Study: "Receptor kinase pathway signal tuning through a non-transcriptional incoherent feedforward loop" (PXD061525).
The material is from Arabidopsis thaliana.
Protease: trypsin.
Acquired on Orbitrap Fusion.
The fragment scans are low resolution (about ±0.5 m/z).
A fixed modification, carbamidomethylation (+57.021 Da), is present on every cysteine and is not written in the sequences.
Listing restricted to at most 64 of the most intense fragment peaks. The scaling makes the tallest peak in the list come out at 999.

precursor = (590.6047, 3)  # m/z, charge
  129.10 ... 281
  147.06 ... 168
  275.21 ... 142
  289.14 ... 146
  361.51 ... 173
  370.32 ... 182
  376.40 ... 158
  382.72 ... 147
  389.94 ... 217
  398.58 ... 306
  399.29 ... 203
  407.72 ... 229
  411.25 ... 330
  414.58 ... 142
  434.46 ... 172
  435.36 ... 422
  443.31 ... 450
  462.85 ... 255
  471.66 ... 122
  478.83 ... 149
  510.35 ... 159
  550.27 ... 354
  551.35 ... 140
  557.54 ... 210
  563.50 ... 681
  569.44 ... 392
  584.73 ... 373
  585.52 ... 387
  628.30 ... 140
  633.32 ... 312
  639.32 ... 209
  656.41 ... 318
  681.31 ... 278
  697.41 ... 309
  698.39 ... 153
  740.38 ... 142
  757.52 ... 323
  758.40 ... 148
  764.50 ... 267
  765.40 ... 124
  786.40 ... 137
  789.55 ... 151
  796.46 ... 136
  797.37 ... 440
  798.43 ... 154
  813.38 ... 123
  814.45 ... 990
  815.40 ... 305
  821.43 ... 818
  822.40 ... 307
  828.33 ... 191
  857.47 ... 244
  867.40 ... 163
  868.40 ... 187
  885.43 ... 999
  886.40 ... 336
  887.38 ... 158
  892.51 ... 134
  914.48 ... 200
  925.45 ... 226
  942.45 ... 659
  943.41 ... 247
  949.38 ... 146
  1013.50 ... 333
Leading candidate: QLREETGAGMM[Oxidation]DCKK
How sure: 70%
Alternative assignments: QLREETGAGM[Oxidation]MDCKK, 30%
Neutral mass: 1768.792 Da
Assignments for the leading candidate: {"147.06": "y1", "275.21": "y2", "435.36": "y3", "550.27": "y4", "697.41": "y5", "828.33": "y6", "478.83": "y8(2+)", "1013.50": "y9", "821.43": "y14(2+)", "656.41": "b5", "757.52": "b6", "814.45": "b7", "407.72": "b7(2+)", "942.45": "b9", "471.66": "b9(2+)", "639.32": "b5-NH3", "740.38": "b6-NH3", "796.46": "b7-H2O", "462.85": "b9-H2O(2+)", "370.32": "a3", "434.46": "b8-H2O(2+) or y7-H2O(2+)", "443.31": "y7(2+) or b8(2+)", "510.35": "b4-NH3 or y13(3+)", "867.40": "b8-H2O or y7-H2O", "885.43": "y7 or b8", "584.73": "precursor-H2O(3+)", "551.35": "y4 13C", "698.39": "y5 13C", "758.40": "b6 13C", "815.40": "b7 13C", "943.41": "b9 13C"}